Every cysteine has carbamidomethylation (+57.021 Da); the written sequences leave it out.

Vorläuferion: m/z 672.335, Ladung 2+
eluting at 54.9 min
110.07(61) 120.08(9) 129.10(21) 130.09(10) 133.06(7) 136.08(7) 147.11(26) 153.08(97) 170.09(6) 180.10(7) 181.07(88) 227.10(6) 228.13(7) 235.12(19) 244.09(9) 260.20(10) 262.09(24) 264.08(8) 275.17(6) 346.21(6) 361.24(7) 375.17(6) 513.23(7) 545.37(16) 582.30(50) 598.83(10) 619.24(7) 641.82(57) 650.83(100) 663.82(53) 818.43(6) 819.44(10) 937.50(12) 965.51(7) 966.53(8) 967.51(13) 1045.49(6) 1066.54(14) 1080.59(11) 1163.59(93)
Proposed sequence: (carb)-HPENYDLATLK, 99%
Modifications: carbamylation on the N-terminus
Calculated mass: 1342.6517 Da
Intensity explained: 63%
Backbone bonds with an ion: 7 of 10
Observed mass: 1342.655 Da
Labelled peaks: 147.11 y1+; 260.20 y2+; 361.24 y3+; 545.37 y5+; 937.50 y8+; 1066.54 y9+; 1163.59 y10+; 582.30 y10++; 181.07 b1+; 129.10 y1-H2O+; 130.09 y1-NH3+; 153.08 a1+; 663.82 precursor-NH3++; 227.10 int PE; 244.09 int EN; 619.24 int PENYD; 110.07 imm. H; 136.08 imm. Y

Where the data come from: organism=Homo sapiens. Experimental condition: strain: U2OS; treatment: hydroxyurea; time: 2 h; extract: His10-SUMO-2 conjugate purification (denaturing). The experiment used HCD for fragmentation.